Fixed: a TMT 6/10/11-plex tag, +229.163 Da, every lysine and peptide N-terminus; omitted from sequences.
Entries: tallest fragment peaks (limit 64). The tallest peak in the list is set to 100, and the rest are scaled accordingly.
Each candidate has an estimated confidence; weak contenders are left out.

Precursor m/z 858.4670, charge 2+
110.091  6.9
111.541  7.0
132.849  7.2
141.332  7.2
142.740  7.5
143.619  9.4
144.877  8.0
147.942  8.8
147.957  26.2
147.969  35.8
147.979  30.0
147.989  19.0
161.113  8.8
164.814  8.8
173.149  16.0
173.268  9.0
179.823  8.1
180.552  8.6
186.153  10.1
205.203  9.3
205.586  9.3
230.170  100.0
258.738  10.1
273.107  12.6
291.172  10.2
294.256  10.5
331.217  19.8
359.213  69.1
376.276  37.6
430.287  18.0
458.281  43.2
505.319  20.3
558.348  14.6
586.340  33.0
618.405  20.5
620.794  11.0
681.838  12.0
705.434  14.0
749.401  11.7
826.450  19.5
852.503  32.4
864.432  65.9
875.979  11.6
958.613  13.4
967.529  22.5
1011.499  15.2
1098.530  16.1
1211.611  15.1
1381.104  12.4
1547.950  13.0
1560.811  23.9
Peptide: EVQYDFSLEK
Confidence: high, 99%
Alternatives: -
Molecular formula: C73[13C]8H124N14[15N]2O24
Calculated mass: 1714.9183 Da
Precursor mass error: +0.6 ppm
Intensity explained: 57%
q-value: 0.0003
Neutral mass: 1714.919 Da
Residues whose order the peaks leave open: none
Ion assignments:
230.170,intact tag
331.217,a1
359.213,b1
376.276,y1
430.287,a2
458.281,b2
505.319,y2
558.348,a3
586.340,b3
618.405,y3
705.434,y4
749.401,b4
852.503,y5
864.432,b5
967.529,y6
1011.499,b6
1098.530,b7
1211.611,b8

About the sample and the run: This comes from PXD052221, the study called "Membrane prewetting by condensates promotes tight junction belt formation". Taxon: Canis lupus familiaris. The peptides come from proteins digested with trypsin. Recorded on Orbitrap Fusion Lumos.